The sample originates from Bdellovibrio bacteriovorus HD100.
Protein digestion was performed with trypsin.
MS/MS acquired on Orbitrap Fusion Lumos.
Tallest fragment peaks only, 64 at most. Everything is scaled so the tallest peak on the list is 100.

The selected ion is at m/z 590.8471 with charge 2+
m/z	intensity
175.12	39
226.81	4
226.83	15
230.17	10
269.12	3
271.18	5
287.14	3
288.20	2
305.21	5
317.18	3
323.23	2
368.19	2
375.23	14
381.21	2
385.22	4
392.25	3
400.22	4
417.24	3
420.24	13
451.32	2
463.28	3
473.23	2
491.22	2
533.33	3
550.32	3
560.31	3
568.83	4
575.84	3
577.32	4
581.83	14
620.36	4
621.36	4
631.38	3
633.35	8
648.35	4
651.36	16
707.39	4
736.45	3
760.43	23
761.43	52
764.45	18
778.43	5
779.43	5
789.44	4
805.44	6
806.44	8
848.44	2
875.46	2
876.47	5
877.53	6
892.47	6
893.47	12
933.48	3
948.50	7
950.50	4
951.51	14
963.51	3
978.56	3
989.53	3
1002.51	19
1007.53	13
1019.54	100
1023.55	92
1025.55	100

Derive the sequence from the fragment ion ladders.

The precursor m/z of 590.8471 at charge 2+ translates to a neutral mass of 1179.680 Da.

y ladder (C-terminus first), start = water + proton (19.018):
y1 175.12: +156.10 = R
y3 417.24: +242.12 = perhaps E + L/I, or N + Q (order unknown)
y5 631.38: +214.14 = perhaps L/I + T (order unknown)
y7 789.44: +158.06 = perhaps A + S, or G + T (order unknown)
From the end of the y ladder to the whole peptide (MH+): 391.25 = S with the terminal +304.21

b series, N-terminal residue first, counted from a proton (1.007):
b1 392.25: +391.24 = S with the terminal +304.21
b2 463.28: +71.03 = A
b3 550.32: +87.04 = S
b4 651.36: +101.04 = T
b5 764.45: +113.09 = L/I
b6 877.53: +113.08 = L/I
Step from the final b ion to the whole peptide (MH+ - H2O): 285.15 = perhaps E + R, or V + W (order unknown)

Given the precursor mass, the b ion at 877.53 and the y ion at 175.12 break bonds that are 129.04 apart: E

Calculated mass 1179.678 Da; matched peptide [+304.2071]-SASTIIER. Caveat: nothing in these steps tells L from I.

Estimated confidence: high, 99%
Ion assignments: y1 175.12, y2-NH3 287.14, intact tag 305.21, b1 392.25, y3-NH3 400.22, y3 417.24, b2 463.28, b3 550.32, y5 631.38, b4-H2O 633.35, b4 651.36, a5 736.45, b5 764.45, y7 789.44, b6 877.53
Apparently also in the isolation window: [+304.2071]-DISSANLR (2+), giving y2 288.20, b2 533.33, y5 560.31, b3 620.36, b4 707.39, y7 760.43, b5 778.43, b6 892.47